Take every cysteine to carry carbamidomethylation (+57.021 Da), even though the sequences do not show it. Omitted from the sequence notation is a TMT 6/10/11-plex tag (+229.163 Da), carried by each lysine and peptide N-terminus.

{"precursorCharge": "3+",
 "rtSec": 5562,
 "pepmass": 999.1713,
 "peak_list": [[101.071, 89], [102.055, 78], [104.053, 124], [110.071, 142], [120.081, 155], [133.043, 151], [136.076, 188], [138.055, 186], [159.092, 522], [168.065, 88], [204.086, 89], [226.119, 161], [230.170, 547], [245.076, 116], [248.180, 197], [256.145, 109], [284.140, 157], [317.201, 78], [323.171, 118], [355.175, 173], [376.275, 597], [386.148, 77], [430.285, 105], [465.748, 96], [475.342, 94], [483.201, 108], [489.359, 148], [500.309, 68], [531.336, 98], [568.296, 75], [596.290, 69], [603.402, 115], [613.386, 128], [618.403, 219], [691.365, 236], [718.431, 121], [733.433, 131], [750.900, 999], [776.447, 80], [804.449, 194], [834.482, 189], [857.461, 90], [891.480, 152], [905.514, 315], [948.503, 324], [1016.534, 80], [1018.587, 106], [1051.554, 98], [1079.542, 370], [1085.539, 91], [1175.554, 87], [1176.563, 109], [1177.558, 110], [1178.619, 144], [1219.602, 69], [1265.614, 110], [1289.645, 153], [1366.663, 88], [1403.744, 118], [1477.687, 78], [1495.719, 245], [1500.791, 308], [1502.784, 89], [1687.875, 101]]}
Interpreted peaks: 376.275 -> y1 +K | 489.359 -> y2 +L | 618.403 -> y3 +E | 733.433 -> y4 +D | 834.482 -> y5 +T | 905.514 -> y6 +A | 1018.587 -> y7 +I | 1178.619 -> y8 +C | 1403.744 -> y10 +PQ | 1500.791 -> y11 +P | 750.900 -> y11²⁺ | 317.201 -> b1 +S | 430.285 -> b2 +I | 531.336 -> b3 +T | 691.365 -> b4 +C | 804.449 -> b5 +I | 891.480 -> b6 +S | 948.503 -> b7 +G | 1079.542 -> b8 +M | 1265.614 -> b9 +W | 1366.663 -> b10 +T | 1495.719 -> b11 +E | 1477.687 -> b11-H2O | 1051.554 -> a8 | 226.119 -> int PQ | 245.076 -> int DE | 323.171 -> int PPQ | 386.148 -> int PQC | 483.201 -> int PPQC | 596.290 -> int PPQCI | 101.071 -> immonium Q | 102.055 -> immonium E | 104.053 -> immonium M | 133.043 -> immonium C(cam) | 159.092 -> immonium W | 230.170 -> tag ion
Proposed peptides:
1. SITCISGMWTEPPQCIATDELK 0.99
Monoisotopic mass: 2994.4906 Da
Error: +0.5 ppm
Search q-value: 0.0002
Source protein: Complement factor H (CFH, A0A8C0S2A6)
Protein's organism: Canis lupus
Order not fixed by the main ion series: P13-Q14

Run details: The sample was sourced from Canis lupus. Conditions of this sample: material: serum. Peptides were produced with trypsin as the protease. Data were collected on Q Exactive.